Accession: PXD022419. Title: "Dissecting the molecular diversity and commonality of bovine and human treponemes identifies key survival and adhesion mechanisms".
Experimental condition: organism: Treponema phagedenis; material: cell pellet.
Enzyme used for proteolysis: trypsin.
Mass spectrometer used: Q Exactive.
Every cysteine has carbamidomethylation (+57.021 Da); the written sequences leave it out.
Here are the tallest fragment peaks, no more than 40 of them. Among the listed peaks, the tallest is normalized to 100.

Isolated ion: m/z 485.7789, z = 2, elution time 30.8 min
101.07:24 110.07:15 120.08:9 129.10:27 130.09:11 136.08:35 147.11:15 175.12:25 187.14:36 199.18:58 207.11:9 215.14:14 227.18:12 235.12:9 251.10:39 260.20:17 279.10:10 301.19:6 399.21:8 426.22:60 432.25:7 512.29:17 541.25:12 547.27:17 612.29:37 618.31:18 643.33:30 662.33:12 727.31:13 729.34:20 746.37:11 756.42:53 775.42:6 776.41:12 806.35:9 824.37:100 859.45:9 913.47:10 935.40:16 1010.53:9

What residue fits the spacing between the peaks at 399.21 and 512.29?
The gap is 113.08, which matches leucine or isoleucine (L/I), residue mass 113.08.

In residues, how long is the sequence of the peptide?
Length: 8 residues.

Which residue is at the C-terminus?
That is arginine (R).

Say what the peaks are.
y1 at 175.12 | y3 at 399.21 | y4 at 512.29 | y5 at 643.33 | y6 at 756.42 | b2 at 215.14 | a2 at 187.14 | imm. H at 110.07

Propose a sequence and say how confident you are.
#1 TIIMISHR	high
Likely also present: LIDYQPDADHNR/3 at m/z 486.23, with b2 at 227.18 | y3 at 426.22 | y4 at 541.25 | y5 at 612.29 | y6 at 727.31 | y7 at 824.37